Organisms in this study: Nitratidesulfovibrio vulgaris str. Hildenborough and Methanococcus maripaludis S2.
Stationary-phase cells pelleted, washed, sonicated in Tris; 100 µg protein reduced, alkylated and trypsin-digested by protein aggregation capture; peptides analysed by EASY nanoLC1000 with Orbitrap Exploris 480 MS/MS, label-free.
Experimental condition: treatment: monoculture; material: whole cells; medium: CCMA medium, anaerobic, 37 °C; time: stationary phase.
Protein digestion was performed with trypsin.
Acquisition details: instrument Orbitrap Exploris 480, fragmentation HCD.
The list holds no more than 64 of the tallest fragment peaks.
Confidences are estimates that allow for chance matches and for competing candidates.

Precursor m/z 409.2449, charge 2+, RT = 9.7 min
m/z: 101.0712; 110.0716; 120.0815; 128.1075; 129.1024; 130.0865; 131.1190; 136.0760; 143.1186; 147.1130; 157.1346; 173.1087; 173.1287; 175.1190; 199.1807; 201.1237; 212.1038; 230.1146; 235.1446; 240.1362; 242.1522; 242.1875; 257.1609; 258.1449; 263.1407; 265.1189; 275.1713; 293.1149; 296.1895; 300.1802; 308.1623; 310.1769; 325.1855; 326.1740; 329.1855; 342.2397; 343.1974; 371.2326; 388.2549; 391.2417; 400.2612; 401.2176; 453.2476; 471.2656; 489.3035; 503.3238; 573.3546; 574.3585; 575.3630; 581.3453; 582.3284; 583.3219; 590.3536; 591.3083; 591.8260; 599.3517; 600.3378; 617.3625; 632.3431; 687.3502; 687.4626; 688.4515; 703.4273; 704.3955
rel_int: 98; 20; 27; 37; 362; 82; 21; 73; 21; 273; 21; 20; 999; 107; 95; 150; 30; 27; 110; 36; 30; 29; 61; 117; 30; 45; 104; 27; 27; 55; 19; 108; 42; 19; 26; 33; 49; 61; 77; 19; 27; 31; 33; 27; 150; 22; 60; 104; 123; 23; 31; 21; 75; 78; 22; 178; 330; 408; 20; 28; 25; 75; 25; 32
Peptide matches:
1. SIQTIQK - near certain
PTMs: none
Chemical formula: C35H64N10O12
Calculated mass: 816.4705 Da
Share of listed intensity explained: 67%
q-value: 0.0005
Protein: Hydrogenase expression/formation protein (hypD, Q6M0I1)
Protein's organism: Methanococcus maripaludis
Measured neutral mass: 816.475 Da
Order taken from the database: S1-I2
Assignments: 173.1287 = a2+; 617.3625 = y5+; 129.1024 = y1-H2O+; 600.3378 = y5-NH3+; 147.1130 = y1+; 599.3517 = y5-H2O+; 201.1237 = b2+; 489.3035 = y4+; 258.1449 = y2-NH3+; 275.1713 = y2+; 101.0712 = immonium Q; 130.0865 = y1-NH3+; 388.2549 = y3+; 371.2326 = y3-NH3+; 257.1609 = y2-H2O+; 300.1802 = y5-H2O++; 343.1974 = int. IQT; 325.1855 = int. IQT-H2O; 242.1522 = int. IQ; 212.1038 = int. QT-H2O; 230.1146 = int. QT; 329.1855 = b3+